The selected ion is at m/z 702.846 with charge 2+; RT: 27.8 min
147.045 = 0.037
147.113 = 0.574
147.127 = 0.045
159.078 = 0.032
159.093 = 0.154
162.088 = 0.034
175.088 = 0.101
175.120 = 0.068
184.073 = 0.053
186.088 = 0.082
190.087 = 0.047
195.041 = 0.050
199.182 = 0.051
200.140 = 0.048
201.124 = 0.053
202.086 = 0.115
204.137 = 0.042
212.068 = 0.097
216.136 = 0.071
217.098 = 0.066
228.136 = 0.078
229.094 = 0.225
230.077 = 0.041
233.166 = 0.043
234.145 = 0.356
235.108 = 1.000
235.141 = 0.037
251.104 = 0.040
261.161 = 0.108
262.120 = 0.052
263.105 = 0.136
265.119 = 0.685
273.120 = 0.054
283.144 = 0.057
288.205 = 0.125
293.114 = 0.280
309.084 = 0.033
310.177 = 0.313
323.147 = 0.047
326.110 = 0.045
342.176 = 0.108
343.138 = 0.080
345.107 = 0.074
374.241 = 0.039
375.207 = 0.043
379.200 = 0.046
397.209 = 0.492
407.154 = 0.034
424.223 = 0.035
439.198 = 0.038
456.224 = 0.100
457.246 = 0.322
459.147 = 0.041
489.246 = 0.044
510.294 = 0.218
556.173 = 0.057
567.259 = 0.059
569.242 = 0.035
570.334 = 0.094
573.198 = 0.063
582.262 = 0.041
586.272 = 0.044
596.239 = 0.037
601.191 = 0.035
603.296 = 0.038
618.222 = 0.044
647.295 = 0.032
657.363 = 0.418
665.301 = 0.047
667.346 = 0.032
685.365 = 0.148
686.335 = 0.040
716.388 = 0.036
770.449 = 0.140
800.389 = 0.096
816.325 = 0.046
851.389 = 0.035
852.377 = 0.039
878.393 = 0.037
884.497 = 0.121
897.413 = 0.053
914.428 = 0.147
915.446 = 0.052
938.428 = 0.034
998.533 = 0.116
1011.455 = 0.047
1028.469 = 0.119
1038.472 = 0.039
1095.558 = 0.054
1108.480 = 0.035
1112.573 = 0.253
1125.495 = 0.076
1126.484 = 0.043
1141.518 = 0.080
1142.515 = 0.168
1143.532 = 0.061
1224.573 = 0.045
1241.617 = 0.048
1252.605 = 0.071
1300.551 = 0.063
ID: YENNNIFIYSK
Posterior probability: 99%
Bonds covered: 10 of 10; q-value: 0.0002; Precursor neutral mass: 1403.677 Da
Peak labels: {"y1": 147.11, "y2": 234.15, "y3": 397.21, "y4": 510.29, "y5": 657.36, "y6": 770.45, "y7": 884.50, "y8": 998.53, "y9": 1112.57, "y10": 1241.62, "b2": 293.11, "b3": 407.15, "y2-H2O": 216.14, "y3-H2O": 379.20, "y9-NH3": 1095.56, "b5-NH3": 618.22, "a2": 265.12, "internal-NNI": 342.18, "internal-NNN": 343.14, "internal-FIY": 424.22, "internal-NNNI": 456.22, "internal-NNIF": 489.25}
Probably co-isolated: DFNNNDDIFYK, 2+, precursor 702.81. Ions: b2 263.11, y2 310.18, y3 457.25, y6 800.39, y7 914.43, y8 1028.47, y9 1142.52

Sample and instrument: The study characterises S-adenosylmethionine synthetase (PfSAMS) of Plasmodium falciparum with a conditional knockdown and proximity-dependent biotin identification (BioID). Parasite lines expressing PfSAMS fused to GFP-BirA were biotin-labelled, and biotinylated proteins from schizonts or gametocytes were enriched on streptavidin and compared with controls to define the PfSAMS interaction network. Conditions of this sample: organism: Plasmodium falciparum; strain: NF54; extract: streptavidin pull-down of biotinylated proteins; method: nanoLC-MS/MS Orbitrap Exploris 480 DDA positive mode. Peptides were generated by digestion with trypsin. Tandem mass spectra were obtained by HCD.